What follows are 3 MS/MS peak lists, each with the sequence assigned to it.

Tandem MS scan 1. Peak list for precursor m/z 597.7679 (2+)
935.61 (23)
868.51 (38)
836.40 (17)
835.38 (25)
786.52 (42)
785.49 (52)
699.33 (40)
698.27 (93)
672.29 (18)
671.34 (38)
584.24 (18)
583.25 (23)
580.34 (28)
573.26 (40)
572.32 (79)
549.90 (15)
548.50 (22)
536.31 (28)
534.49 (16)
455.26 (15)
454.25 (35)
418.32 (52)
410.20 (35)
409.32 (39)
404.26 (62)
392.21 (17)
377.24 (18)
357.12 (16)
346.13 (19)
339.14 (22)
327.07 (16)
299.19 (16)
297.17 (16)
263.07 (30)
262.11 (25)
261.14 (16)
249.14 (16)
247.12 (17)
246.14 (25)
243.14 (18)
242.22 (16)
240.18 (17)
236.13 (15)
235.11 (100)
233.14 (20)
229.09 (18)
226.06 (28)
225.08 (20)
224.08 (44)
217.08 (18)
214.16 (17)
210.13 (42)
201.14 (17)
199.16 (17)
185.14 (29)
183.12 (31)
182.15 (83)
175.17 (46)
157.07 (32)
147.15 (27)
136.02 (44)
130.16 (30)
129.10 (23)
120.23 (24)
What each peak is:
120.23,imm(F)
136.02,imm(Y)
157.07,y1-H2O
175.17,y1
229.09,y2-NH3
235.11,a2
246.14,y2
263.07,b2
392.21,b3-H2O or y3-NH3
409.32,y3
572.32,y4
573.26,y4 13C
671.34,y5
672.29,y5 13C
785.49,y6
What it could be:
1. DFM(+15.99)NVYYAR: 99%
Calculated monoisotopic mass: 1193.5175 Da | Precursor error: +3.1 ppm

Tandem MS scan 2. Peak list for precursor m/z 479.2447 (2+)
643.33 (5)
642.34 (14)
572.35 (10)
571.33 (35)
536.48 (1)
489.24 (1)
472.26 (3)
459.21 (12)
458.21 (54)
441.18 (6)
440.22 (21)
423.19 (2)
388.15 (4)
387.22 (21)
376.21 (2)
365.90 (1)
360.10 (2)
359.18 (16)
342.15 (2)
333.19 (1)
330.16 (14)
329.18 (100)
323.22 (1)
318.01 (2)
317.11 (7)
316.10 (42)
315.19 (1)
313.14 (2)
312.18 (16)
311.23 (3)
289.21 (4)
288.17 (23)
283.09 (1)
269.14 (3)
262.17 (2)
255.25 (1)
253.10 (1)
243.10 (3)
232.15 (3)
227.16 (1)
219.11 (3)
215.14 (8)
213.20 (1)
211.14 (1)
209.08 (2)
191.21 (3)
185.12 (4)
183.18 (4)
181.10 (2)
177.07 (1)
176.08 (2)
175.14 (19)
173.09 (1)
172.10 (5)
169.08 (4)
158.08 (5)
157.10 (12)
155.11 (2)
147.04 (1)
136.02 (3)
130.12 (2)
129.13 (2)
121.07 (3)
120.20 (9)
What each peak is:
120.20,imm(F)
157.10,y1-H2O
169.08,b2
175.14,y1
215.14,y2-NH3
232.15,y2
288.17,a3
311.23,y3-H2O
312.18,y3-NH3
316.10,b3
329.18,y3
359.18,a4
387.22,b4
388.15,b4 13C
440.22,y4-H2O
458.21,y4
459.21,y4 13C
472.26,a5
571.33,y5
572.35,y5 13C
642.34,y6
643.33,y6 13C
What it could be:
1. (-17.03)-QGFAIEPGR: 99%
Calculated monoisotopic mass: 956.4716 Da | Precursor error: +3.4 ppm

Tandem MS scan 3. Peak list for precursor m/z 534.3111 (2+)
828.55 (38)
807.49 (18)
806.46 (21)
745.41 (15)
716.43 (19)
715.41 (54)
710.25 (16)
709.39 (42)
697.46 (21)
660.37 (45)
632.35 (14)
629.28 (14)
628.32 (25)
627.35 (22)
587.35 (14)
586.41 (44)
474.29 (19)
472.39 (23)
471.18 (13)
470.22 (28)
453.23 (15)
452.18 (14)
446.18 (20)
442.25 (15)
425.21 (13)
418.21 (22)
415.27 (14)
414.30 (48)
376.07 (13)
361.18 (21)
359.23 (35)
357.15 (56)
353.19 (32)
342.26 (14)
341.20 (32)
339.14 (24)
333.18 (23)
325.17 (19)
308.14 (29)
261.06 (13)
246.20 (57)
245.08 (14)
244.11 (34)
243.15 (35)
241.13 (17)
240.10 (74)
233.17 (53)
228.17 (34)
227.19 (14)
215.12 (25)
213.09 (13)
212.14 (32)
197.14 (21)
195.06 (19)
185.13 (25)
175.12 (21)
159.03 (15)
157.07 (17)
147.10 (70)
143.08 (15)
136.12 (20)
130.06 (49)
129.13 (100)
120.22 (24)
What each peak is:
129.13,y1-H2O
147.10,y1
212.14,a2
228.17,y2-H2O
240.10,b2
246.20,y2
325.17,a3
341.20,y3-H2O
353.19,b3
359.23,y3
472.39,y4
586.41,y5
587.35,y5 13C
697.46,y6-H2O
709.39,b6
710.25,b6 13C
715.41,y6
716.43,y6 13C
828.55,y7
What it could be:
1. (-17.03)-QQLENLLVK: 99%
Calculated monoisotopic mass: 1066.6023 Da | Precursor error: +5.0 ppm

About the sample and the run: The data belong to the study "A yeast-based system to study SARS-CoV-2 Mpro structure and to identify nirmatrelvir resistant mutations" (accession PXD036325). Organisms in this study: Saccharomyces cerevisiae and Caenorhabditis elegans. The study builds a yeast system in which growth reports SARS-CoV-2 main protease (Mpro) activity and uses it to find nirmatrelvir-resistant Mpro mutants. The proteomics part compares whole-cell proteomes of yeast expressing active Mpro against yeast expressing the catalytically inactive C145A mutant, with three independent cultures each. These spectra were measured on Orbitrap Fusion Lumos. MS2 resolution: low (0.5 m/z tolerance).